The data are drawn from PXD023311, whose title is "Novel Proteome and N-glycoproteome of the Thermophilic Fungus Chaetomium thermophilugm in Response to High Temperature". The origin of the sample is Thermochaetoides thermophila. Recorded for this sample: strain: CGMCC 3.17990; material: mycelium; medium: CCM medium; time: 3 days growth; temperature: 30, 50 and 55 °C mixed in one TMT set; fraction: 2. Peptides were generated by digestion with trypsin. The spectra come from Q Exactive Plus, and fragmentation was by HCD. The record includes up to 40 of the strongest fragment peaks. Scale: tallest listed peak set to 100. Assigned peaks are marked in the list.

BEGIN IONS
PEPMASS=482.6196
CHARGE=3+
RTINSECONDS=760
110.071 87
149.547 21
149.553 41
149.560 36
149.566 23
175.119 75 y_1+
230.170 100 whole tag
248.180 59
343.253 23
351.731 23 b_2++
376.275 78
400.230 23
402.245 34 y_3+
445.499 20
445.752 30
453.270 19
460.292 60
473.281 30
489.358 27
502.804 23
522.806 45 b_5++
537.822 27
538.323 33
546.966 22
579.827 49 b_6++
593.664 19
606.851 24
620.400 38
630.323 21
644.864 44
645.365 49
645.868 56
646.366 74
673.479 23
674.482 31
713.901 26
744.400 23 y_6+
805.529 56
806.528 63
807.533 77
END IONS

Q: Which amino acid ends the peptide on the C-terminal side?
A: Residue: arginine (R).

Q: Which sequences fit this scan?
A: [TMT6plex]-K[TMT6plex]DNLDNIR, probable, 95%

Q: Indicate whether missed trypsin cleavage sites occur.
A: Yes: after K1 (1 in all).

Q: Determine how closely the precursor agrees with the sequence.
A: The calculated m/z equals 482.6207; accordingly, the error equals -2.3 ppm.